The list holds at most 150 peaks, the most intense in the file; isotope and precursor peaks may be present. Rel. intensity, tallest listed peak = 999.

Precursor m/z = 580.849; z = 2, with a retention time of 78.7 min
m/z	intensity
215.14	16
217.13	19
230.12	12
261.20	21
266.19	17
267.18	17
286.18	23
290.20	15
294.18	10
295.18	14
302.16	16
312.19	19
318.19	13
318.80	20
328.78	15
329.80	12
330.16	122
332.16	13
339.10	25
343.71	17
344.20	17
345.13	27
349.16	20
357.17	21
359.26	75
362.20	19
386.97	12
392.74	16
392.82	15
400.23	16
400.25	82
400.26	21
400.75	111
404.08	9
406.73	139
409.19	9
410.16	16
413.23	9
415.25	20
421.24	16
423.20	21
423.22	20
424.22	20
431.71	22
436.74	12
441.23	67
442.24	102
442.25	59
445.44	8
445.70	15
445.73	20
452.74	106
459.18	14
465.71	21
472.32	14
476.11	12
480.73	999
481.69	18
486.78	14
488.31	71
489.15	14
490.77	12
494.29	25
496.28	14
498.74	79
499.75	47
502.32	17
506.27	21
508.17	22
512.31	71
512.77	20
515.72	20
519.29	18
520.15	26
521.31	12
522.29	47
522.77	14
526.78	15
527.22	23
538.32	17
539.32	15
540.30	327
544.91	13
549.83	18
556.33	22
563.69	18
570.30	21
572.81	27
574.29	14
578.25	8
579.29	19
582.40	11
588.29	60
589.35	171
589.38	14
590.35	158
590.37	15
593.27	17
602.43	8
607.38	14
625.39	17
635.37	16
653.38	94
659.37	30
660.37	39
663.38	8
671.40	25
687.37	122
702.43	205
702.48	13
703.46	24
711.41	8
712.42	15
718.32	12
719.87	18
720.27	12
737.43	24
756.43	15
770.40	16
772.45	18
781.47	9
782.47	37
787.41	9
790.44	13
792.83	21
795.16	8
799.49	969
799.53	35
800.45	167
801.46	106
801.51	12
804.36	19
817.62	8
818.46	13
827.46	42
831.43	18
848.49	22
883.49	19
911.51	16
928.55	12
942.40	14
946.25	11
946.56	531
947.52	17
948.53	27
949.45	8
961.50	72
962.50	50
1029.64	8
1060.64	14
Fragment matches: 359.26 -> y3 +VIK; 488.31 -> y4 +E; 589.35 -> y5 +T; 295.18 -> y5++; 702.43 -> y6 +L; 799.49 -> y7 +P; 400.25 -> y7++; 946.56 -> y8 +F; 215.14 -> b2 +TL; 362.20 -> b3 +F; 286.18 -> y5-H2O++; 781.47 -> y7-H2O; 782.47 -> y7-NH3; 928.55 -> y8-H2O; 344.20 -> b3-H2O; 883.49 -> b8-H2O; 294.18 -> int. PLT-H2O; 312.19 -> int. PLT; 330.16 -> int. TEV; 441.23 -> int. PLTE; 540.30 -> int. PLTEV; 653.38 -> int. PLTEVI
Candidate: TLFPLTEVIK (prob. 99%)
Mods: none | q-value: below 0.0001 | Protein: X-ray repair cross-complementing protein 5 (XRCC5, A0AAA9T9H6) | Protein positions: 535-544 | Order not fixed by the main ion series: T1-L2, V8-K10

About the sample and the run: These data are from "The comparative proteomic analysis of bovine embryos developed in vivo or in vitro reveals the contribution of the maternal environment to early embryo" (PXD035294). The sample material stems from Bos taurus. Recorded for this sample: material: pool of 4 embryos; time: 4-6 cell stage. Proteins were cut into peptides with trypsin. MS/MS acquired on timsTOF.